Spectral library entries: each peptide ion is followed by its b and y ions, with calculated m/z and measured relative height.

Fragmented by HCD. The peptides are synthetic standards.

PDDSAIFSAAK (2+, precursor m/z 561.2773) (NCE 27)
147.113 25 y1
213.087 62 b2
218.150 13 y2
289.187 10 y3
328.114 56 b3
376.219 27 y4
415.146 19 b4
486.183 29 b5
523.287 46 y5
599.267 18 b6
636.372 39 y6
707.409 37 y7
746.336 5 b7
794.441 35 y8
909.468 92 y9
1024.495 100 y10

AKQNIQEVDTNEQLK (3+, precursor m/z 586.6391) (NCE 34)
147.113 14 y1
200.139 20 b2
260.197 11 y2
278.166 7 b5++
328.198 14 b3
342.195 7 b6++
366.698 2 y6++
388.255 15 y3
406.717 7 b7++
442.241 21 b4
517.298 15 y4
555.325 25 b5
631.341 29 y5
732.389 48 y6
812.426 28 b7
843.936 1 y14++
847.416 100 y7
946.484 29 y8
1026.521 2 b9
1075.527 20 y9
1203.585 2 y10

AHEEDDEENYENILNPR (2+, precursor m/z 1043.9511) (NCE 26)
175.119 3 y1
209.103 73 b2
272.172 100 y2
338.146 36 b3
386.215 65 y3
467.188 19 b4
499.299 34 y4
582.215 23 b5
612.383 16 y5
697.242 23 b6
726.426 29 y6
826.285 22 b7
855.468 22 y7
939.903 7 y15++
955.328 25 b8
1008.432 27 y16++
1018.532 20 y8
1069.370 16 b9
1132.575 24 y9
1232.434 15 b10
1261.617 20 y10
1361.476 12 b11
1390.660 18 y11
1475.519 6 b12
1505.687 10 y12
1588.603 10 b13
1620.714 7 y13
1701.688 10 b14
1749.756 6 y14
1815.730 10 b15
1878.799 7 y15

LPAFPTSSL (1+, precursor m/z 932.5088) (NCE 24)
211.144 1 b2
282.181 4 b3
306.166 1 y3
429.250 20 b4
504.266 100 y5
526.302 4 b5
627.350 8 b6
651.335 24 y6
714.382 13 b7
722.372 4 y7
801.414 12 b8
819.425 16 y8

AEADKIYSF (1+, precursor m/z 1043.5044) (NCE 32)
201.087 35 b2
253.118 3 y2
272.124 15 b3
387.151 44 b4
416.182 3 y3
515.246 39 b5
628.330 100 b6
657.361 8 y5
772.388 3 y6
791.393 29 b7
843.425 2 y7
878.425 10 b8